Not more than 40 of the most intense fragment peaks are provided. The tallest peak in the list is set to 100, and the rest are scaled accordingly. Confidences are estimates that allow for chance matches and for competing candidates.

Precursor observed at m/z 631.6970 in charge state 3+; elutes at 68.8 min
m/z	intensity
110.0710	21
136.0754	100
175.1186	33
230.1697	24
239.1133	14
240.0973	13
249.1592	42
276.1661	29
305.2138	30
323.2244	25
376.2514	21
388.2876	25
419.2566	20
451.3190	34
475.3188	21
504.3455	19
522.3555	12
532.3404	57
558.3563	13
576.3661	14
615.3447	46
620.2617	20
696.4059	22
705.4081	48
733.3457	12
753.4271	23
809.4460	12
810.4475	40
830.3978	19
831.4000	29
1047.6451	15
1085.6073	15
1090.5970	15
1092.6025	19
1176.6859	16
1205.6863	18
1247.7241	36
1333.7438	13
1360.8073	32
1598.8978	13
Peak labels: 175.1186: y1; 276.1661: y2; 615.3447: y5; 1047.6451: y6; 1176.6859: y7; 1247.7241: y8; 1360.8073: y9; 249.1592: a2; 136.0754: immonium Y; 305.2138: tag ion
Candidate peptides:
1. YLQQLAEK[TMTpro]PLETR (99%)
Mods: a TMTpro tag on K8 | Calculated monoisotopic mass: 1892.0692 Da | Bonds covered: 7 of 12 | Protein match: AMP deaminase 2 (Ampd2, Q9DBT5) | Residues: 215-227 | Measured neutral mass: 1892.069 Da

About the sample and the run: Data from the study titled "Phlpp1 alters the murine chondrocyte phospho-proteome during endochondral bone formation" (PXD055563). Taxonomy: Mus musculus. Proteins were cut into peptides with trypsin. Acquisition was done on Orbitrap Fusion Lumos.